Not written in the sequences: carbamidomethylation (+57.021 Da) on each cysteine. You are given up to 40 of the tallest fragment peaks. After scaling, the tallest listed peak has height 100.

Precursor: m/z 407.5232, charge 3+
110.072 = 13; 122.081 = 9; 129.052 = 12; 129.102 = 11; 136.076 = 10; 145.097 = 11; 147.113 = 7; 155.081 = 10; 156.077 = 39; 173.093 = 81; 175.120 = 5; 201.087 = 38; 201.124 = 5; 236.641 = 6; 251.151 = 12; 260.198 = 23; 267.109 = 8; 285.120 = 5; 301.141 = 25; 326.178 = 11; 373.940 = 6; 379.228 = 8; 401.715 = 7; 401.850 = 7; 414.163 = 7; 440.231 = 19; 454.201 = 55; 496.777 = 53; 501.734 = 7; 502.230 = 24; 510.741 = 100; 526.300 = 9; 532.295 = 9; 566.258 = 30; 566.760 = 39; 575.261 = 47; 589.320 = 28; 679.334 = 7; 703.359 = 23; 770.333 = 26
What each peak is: 156.077 [y1]; 285.120 [y2]; 414.163 [y3]; 770.333 [y6]; 454.201 [y7^2+]; 510.741 [y8^2+]; 575.261 [y9^2+]; 201.087 [b2]; 566.258 [b5]; 267.109 [y2-H2O]; 501.734 [y8-H2O^2+]; 502.230 [y8-NH3^2+]; 173.093 [a2]; 401.850 [parent-NH3^3+]; 251.151 [IH internal]; 110.072 [imm H]
Top hit: AEIHDLQEEH, probability 99%
Modifications: none
Elemental formula: C51H77N15O20
Matched intensity: 59%
Bonds covered: 8 of 9
Observed mass: 1219.548 Da

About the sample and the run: The sample was taken from Homo sapiens. Frag. method: HCD.